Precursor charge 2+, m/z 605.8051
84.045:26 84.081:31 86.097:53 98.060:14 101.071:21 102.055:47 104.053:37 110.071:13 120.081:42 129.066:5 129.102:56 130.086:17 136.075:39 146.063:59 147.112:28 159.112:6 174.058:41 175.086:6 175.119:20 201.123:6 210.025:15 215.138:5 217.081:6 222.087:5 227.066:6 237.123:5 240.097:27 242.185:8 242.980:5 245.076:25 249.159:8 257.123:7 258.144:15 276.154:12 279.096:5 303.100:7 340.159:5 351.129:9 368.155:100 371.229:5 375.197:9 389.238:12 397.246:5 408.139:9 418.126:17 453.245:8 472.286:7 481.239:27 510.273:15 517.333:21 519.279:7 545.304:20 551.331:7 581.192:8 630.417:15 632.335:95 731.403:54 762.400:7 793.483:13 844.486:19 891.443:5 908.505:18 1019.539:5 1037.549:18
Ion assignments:
| m/z | ion |
|---|---|
| 146.063 | a1 |
| 129.102 | y1-H2O |
| 86.097 | imm L/I |
| 102.055 | imm E |
| 174.058 | b1 |
| 136.075 | imm Y |
| 104.053 | imm M |
| 84.081 | imm K-NH3 |
| 147.112 | y1 |
| 84.045 | imm E-H2O |
| 517.333 | y4 |
| 1037.549 | y8 |
| 908.505 | y7 |
| 130.086 | y1-NH3 |
| 418.126 | b3 |
| 258.144 | y2-H2O |
| 510.273 | y8-H2O++ |
| 630.417 | y5 |
| 793.483 | y6 |
| 389.238 | y3 |
| 276.154 | y2 |
| 408.139 | internal-EDY |
| 581.192 | b4 |
| 303.100 | b2 |
| 519.279 | y8++ |
| 1019.539 | y8-H2O |
| 397.246 | y6++ |
| 371.229 | y3-H2O |
Best candidate: [+42.0106]-MEDYIKIEK (confidence 99%)
Calculated monoisotopic mass: 1209.5951 Da | Error: +0.4 ppm | Share of listed intensity explained: 50% | Cleavages seen: 8 of 8 | Protein: Cyclin-dependent kinase 1 (Cdk1, P11440) | Residues: 1-9 | Observed mass: 1209.596 Da | Stretches of unproven order: none

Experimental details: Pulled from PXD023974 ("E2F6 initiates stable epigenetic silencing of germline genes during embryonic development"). This one is from Mus musculus. The study asks how the transcription factor E2F6, a PRC1.6 subunit, targets DNA methylation silencing to germline genes in early mouse embryonic development. For the proteomics part, anti-HA immunoprecipitations from nuclear extracts of mouse embryonic stem cells stably expressing 3xHA-E2F6 were compared with immunoprecipitations from untransfected control cells to identify E2F6 interaction partners. Sample details: strain: E14TG2a embryonic stem cells; material: nuclear extract; genotype: control (no tagged E2F6); treatment: anti-HA immunoprecipitation. The spectra were recorded on Q Exactive Plus.